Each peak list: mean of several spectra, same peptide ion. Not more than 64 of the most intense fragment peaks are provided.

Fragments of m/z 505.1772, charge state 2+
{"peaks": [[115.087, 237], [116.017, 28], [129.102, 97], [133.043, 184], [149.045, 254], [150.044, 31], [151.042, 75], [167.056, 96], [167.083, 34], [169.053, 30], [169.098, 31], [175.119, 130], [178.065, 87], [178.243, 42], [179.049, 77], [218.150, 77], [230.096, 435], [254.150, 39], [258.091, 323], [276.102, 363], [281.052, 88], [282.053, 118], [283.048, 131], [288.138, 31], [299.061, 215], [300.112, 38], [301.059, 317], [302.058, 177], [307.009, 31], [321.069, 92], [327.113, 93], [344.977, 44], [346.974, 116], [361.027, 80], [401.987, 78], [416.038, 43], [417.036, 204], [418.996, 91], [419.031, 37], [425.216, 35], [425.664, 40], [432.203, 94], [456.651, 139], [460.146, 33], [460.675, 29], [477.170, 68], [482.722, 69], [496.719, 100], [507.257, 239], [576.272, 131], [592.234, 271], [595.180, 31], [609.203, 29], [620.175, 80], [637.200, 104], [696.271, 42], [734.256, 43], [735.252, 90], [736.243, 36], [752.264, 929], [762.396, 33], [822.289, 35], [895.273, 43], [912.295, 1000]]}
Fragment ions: 912.295 -> y6 | 752.264 -> y5 | 230.096 -> a2 | 276.102 -> y2 | 258.091 -> b2 | 592.234 -> y4 | 133.043 -> Imm-C(cam) | 456.651 -> y6(2+) | 637.200 -> int. C[Carbamidomethyl]C[Carbamidomethyl]C[Carbamidomethyl]R | 432.203 -> y3 | 321.069 -> int. C[Carbamidomethyl]C[Carbamidomethyl] | 179.049 -> y1 | 477.170 -> int. C[Carbamidomethyl]C[Carbamidomethyl]R | 895.273 -> y6-NH3 | 734.256 -> b5
Candidates: {"PC[Carbamidomethyl]C[Carbamidomethyl]C[Carbamidomethyl]RPC[Carbamidomethyl]": 0.99}
Mods: carbamidomethylation on C2, carbamidomethylation on C3, carbamidomethylation on C4 and carbamidomethylation on C7
Calculated monoisotopic mass: 1008.3398 Da
Bonds covered: 6 of 6
Protein: Keratin-associated protein 4-6 (KRTAP4-6, Q9BYQ5)
Residues: 162-168
Organism: Homo sapiens
Residues the ladder does not order: none

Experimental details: The specimen is from Homo sapiens. MS2 fragmentation method: HCD.